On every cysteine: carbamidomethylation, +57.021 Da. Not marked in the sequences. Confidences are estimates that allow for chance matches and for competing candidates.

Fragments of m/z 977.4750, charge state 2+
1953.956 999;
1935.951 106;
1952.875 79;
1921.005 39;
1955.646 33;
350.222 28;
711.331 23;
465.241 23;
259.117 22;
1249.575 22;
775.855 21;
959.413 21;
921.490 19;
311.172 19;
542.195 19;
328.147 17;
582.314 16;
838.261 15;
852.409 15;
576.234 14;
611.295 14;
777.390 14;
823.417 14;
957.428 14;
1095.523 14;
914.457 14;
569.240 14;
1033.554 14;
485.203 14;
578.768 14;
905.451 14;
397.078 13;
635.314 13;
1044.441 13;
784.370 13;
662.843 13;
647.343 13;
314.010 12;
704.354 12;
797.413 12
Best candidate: HLVDQLSQEEQDALNSK [90%]
Mass error: -4.3 ppm
Explained intensity: 4%
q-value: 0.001
From protein: Actin cytoskeleton-regulatory complex protein pan1 (LOC107799986, A0A1S4APL1)
Residues: 519-535
Measured neutral mass: 1952.935 Da
Explained peaks: {"647.343": "y6", "852.409": "y15++", "350.222": "b3", "921.490": "b8"}

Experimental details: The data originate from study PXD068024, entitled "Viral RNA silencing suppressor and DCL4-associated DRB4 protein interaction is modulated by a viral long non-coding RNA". Source organism: Nicotiana benthamiana. Sample conditions: material: leaf; treatment: TurboID-EYFP-p14 (bait); extract: streptavidin enrichment of biotinylated proteins; dose: 200 µM biotin; time: 40 h post-infiltration plus 6 h biotin; method: timsTOF Pro 2, DDA. Proteolysis: trypsin.